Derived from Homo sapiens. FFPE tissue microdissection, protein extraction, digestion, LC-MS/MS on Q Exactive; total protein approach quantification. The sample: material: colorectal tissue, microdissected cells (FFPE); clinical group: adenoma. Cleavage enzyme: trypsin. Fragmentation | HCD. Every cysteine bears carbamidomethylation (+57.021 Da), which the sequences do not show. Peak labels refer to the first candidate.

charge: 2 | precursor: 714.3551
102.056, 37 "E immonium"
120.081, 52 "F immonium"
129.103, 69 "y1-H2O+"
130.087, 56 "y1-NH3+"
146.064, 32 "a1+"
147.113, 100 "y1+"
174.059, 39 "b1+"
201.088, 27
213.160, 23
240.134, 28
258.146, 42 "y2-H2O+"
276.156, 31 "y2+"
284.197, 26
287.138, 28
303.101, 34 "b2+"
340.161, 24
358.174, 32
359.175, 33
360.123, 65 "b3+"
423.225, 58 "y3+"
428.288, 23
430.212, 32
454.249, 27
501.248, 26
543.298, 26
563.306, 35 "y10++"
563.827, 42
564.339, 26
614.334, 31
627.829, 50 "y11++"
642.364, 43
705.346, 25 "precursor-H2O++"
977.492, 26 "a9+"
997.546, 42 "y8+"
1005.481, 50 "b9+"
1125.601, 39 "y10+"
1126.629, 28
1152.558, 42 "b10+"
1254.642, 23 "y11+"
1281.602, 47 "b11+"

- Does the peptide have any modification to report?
  Yes. The peptide carries the following: acetylation on the N-terminus.

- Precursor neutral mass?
  It is 1426.696 Da, since (m/z − 1.00728) × 2 gives that value.

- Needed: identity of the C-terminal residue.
  Lysine, i.e. K.

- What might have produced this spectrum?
  (ac)-MEGAGYRVVFEK
Confidence: very high